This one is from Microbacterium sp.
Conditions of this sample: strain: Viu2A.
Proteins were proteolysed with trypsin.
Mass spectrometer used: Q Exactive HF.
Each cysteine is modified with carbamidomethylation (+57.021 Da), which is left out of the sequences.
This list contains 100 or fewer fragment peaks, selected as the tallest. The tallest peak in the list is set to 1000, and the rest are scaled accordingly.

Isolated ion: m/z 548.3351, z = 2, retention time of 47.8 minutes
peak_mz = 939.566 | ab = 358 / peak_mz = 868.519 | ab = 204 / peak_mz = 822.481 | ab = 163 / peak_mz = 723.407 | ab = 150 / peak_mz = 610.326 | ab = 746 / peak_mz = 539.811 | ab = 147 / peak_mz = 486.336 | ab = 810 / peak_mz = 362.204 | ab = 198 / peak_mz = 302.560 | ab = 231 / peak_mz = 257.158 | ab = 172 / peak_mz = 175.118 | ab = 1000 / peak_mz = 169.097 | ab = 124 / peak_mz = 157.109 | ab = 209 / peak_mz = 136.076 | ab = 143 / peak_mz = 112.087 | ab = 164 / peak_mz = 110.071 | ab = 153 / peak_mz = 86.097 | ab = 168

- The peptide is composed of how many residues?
  Number of residues: 10.

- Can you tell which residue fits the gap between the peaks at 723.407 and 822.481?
  gap=99.074; residue=valine (V); residue mass=99.068

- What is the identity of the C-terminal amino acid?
  Arginine (R)

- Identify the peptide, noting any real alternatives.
  #1 RAPIGDLVVR, 0.99

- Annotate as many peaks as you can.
  175.118 -> y1, 486.336 -> y4, 610.326 -> b6, 939.566 -> y9, 157.109 -> y1-H2O, 868.519 -> y8, 362.204 -> b7++, 257.158 -> y2-NH3, 86.097 -> L/I immonium, 112.087 -> R-NH3 immonium, 822.481 -> b8, 723.407 -> b7, 539.811 -> p-NH3++, 169.097 -> int AP

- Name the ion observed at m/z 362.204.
  You are looking at b7++ at m/z 362.204, which corresponds to the first 7 residues (RAPIGDL), charge 2+.